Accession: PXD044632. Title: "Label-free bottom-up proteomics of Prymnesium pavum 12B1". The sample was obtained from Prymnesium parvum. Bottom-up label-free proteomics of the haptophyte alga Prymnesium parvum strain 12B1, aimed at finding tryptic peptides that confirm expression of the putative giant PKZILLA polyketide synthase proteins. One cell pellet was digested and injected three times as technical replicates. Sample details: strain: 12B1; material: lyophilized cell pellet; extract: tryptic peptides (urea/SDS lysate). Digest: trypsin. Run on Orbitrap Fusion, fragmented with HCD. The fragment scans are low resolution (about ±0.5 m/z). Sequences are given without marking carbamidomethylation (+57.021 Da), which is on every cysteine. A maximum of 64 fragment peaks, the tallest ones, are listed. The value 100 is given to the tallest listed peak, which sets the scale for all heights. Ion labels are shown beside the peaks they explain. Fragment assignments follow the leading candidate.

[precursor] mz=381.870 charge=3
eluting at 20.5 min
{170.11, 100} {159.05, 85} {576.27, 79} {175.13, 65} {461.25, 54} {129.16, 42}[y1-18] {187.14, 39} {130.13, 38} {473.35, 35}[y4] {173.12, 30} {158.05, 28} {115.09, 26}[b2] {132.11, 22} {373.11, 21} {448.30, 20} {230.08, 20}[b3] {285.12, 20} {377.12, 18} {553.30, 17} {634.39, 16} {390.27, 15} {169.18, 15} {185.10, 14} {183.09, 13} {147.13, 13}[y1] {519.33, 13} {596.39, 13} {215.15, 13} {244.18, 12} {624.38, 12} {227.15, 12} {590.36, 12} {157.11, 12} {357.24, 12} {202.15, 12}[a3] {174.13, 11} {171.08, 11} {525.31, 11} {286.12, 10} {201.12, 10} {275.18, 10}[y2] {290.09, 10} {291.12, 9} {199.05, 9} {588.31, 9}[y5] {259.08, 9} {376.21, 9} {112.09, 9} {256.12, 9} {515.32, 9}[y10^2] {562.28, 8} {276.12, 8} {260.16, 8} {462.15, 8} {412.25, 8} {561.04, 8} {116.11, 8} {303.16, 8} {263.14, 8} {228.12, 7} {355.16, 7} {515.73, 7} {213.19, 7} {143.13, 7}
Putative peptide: GGDVAGVDPTKK (near certain)
Taxon: Prymnesium parvum
Stretches of unproven order: V4-V7, P9-T10